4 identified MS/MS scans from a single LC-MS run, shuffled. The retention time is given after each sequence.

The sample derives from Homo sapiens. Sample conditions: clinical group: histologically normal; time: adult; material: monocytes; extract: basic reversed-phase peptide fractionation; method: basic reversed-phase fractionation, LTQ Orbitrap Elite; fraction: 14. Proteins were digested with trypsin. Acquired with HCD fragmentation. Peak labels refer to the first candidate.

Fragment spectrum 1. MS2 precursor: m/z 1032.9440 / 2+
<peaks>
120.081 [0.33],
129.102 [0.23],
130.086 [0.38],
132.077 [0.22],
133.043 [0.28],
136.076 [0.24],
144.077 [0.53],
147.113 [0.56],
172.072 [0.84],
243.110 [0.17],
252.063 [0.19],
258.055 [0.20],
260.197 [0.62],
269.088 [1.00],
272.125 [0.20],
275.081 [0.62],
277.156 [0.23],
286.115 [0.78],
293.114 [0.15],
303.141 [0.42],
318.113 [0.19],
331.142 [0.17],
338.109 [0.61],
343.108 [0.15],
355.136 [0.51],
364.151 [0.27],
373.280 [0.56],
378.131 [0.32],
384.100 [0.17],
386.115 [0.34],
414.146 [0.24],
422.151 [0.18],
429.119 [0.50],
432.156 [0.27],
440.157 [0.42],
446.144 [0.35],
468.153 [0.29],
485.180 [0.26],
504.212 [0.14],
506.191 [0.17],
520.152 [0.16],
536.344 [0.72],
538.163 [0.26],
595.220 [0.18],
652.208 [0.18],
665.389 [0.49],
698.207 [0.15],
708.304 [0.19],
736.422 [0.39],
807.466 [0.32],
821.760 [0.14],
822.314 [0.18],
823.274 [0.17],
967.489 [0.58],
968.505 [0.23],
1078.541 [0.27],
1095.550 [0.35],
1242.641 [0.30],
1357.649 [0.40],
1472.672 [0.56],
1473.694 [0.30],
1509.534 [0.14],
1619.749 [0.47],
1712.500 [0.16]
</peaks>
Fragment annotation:
120.081,imm F
129.102,y1-H2O
130.086,y1-NH3
133.043,imm C(cam)
136.076,imm Y
144.077,a1
147.113,y1
172.072,b1
260.197,y2
269.088,b2-NH3
272.125,internal AAE
275.081,internal NC[Carbamidomethyl]
277.156,internal YL
286.115,b2
293.114,internal EY
364.151,internal AEY
373.280,y3
378.131,internal FDD
422.151,internal NC[Carbamidomethyl]F
429.119,b3-NH3
432.156,internal C[Carbamidomethyl]AAE
446.144,b3
506.191,internal DDFQ
536.344,y4
538.163,internal C[Carbamidomethyl]FDD
665.389,y5
736.422,y6
807.466,y7
823.274,b6
967.489,y8
1095.550,y9
1357.649,y11
1472.672,y12
1619.749,y13
ID: [Carbamyl]-QNC[Carbamidomethyl]FDDFQC[Carbamidomethyl]AAEYLIK, probability 0.99
Retention time: 75.4 min

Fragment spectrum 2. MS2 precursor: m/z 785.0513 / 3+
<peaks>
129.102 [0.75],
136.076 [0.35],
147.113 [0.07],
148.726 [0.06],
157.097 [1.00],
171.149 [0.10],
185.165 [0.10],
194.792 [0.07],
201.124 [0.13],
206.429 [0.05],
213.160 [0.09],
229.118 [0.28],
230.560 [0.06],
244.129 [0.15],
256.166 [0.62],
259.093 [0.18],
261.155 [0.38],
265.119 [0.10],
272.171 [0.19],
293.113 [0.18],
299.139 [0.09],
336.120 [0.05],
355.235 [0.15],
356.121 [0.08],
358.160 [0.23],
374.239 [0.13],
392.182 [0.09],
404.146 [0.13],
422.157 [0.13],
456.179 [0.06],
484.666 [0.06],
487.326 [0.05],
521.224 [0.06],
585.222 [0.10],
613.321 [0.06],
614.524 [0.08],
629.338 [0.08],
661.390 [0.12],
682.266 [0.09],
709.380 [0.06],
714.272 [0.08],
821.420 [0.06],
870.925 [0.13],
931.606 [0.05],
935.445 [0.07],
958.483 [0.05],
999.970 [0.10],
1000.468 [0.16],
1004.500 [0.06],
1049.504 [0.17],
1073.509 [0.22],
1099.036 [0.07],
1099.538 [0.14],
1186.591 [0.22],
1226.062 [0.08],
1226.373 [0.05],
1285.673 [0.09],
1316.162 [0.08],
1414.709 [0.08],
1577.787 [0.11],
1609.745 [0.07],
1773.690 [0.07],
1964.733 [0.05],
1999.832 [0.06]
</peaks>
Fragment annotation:
129.102,a1
136.076,imm Y
147.113,y1
157.097,b1
185.165,internal VL-CO
201.124,internal SI
213.160,internal VL
229.118,internal VE
244.129,y2-NH3
256.166,b2
259.093,internal EE
261.155,y2
265.119,internal EY-CO
293.113,internal EY
355.235,b3
358.160,internal VEE
374.239,y3
392.182,internal YEV
404.146,internal EEY-H2O
422.157,internal EEY
456.179,internal EYY
487.326,y4
521.224,internal VEEY
585.222,internal EEYY
613.321,b5
661.390,y6
821.420,y7
870.925,y14++
935.445,y15++
958.483,y8
999.970,y16++
1000.468,y16++ 13C
1049.504,y17++
1073.509,y9
1099.036,y18++
1099.538,y18++ 13C
1186.591,y10
1285.673,y11
1414.709,y12
1577.787,y13
ID: [Carbamyl]-LVVEEYYEVLDHC[Carbamidomethyl]SSILNK, probability 0.99
Retention time: 78.9 min

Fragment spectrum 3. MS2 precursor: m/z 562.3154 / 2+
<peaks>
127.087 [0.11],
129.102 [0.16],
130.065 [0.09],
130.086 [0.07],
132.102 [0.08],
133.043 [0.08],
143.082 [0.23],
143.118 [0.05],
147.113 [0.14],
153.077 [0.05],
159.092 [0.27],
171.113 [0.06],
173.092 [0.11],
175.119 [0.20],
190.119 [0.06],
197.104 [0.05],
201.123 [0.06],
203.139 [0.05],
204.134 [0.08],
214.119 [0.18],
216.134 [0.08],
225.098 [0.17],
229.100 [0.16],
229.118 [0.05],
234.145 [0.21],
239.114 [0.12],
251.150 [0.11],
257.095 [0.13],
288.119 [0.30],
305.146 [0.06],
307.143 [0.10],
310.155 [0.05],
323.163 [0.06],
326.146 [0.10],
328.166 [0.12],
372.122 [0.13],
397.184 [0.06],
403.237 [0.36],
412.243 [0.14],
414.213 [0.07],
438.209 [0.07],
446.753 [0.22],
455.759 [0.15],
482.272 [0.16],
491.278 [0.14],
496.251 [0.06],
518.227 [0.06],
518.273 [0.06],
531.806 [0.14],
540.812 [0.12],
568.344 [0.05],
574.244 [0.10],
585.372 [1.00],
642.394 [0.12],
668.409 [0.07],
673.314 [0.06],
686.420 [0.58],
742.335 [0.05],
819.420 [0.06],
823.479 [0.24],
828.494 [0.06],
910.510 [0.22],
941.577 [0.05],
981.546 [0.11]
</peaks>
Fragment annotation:
143.082,b1
175.119,y1
197.104,internal SH-CO
201.123,internal SL
214.119,b2
225.098,internal SH
239.114,internal HT
326.146,internal SHT
397.184,internal ASHT
403.237,y7-H2O++
412.243,y7++
438.209,b4
446.753,y8-H2O++
455.759,y8++
482.272,y9-H2O++
491.278,y9++
568.344,y5-NH3
585.372,y5
668.409,y6-H2O
686.420,y6
823.479,y7
910.510,y8
981.546,y9
ID: [Carbamyl]-VASHTPSLLR, probability 0.99
Retention time: 37.2 min

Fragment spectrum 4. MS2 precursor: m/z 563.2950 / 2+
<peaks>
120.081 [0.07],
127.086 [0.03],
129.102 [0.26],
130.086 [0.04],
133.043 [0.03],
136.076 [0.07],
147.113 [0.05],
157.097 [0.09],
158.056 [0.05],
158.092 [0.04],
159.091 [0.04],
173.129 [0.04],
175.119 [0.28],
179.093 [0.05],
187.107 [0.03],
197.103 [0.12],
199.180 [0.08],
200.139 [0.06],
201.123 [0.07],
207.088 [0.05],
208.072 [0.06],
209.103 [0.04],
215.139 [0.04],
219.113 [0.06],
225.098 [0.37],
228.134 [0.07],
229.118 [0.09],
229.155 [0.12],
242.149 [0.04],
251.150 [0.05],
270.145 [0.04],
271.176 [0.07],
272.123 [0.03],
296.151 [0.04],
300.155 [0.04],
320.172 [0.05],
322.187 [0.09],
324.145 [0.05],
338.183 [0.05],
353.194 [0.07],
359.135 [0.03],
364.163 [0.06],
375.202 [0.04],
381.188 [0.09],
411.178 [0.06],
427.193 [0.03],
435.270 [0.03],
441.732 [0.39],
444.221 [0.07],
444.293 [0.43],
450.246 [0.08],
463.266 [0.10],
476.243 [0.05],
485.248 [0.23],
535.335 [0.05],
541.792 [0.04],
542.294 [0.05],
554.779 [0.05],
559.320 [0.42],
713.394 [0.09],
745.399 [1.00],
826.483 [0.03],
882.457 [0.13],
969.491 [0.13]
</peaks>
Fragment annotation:
129.102,a1
157.097,b1
158.092,y1-NH3
159.091,imm W
175.119,y1
197.103,internal SH-CO
207.088,internal SH-H2O
225.098,internal SH
271.176,y2-NH3
272.123,internal DGV
296.151,internal HW-CO
324.145,internal HW
353.194,a3
359.135,internal WDG
381.188,b3
411.178,internal SHW
441.732,y7++
444.293,y4
476.243,b8++
485.248,y8++
542.294,y5-NH3
554.779,p-NH3++
559.320,y5
745.399,y6
882.457,y7
969.491,y8
ID: [Carbamyl]-ISHWDGVIR, probability 0.99
Retention time: 51.1 min